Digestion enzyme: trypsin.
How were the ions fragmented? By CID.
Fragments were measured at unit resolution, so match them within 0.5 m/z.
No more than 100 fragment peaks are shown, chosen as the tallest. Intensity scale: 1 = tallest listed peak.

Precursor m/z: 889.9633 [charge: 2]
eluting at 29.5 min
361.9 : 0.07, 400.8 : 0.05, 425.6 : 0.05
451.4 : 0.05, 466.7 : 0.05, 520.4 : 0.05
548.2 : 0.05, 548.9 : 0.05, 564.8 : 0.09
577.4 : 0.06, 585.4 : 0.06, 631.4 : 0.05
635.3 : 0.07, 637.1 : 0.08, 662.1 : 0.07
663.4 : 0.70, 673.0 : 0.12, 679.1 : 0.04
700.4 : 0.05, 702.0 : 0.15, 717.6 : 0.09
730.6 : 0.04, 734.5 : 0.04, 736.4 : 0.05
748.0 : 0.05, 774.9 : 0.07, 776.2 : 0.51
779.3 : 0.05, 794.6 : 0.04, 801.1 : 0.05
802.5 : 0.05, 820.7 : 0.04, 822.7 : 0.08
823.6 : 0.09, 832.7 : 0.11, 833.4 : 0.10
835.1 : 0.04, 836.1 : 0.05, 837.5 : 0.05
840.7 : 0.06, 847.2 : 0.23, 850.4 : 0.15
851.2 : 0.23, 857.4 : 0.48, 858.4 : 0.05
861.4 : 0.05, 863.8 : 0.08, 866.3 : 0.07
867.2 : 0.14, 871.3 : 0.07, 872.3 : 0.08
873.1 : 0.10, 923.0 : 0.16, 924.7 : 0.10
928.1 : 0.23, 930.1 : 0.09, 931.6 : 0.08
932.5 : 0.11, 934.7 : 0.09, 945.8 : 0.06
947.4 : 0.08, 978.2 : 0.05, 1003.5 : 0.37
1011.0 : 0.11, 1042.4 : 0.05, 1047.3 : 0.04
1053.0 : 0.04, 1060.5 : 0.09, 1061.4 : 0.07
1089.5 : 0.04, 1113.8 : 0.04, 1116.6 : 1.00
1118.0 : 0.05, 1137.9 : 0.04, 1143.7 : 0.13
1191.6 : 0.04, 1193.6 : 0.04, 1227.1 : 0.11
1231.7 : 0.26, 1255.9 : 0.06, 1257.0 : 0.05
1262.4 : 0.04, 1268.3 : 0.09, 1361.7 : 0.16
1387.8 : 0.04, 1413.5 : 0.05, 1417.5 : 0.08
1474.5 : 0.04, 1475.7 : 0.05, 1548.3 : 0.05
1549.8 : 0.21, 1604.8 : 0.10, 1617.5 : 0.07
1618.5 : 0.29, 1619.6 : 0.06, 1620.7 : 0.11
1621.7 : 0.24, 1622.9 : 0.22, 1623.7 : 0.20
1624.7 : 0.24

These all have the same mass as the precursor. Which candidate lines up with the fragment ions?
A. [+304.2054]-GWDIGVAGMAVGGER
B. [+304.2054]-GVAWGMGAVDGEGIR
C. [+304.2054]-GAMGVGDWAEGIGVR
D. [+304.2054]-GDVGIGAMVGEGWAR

A ([+304.2054]-GWDIGVAGMAVGGER).

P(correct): 0.99
Matched peaks:
1116.6  y12
663.4  b3
776.2  y8
1003.5  y11
1231.7  y13
1361.7  b11
932.5  b6
1604.8  b14
833.4  b5
1060.5  b8
635.3  a3
1061.4  b8 M+1
520.4  a2
1042.4  b8-H2O
548.2  b2
1475.7  b13
1191.6  b9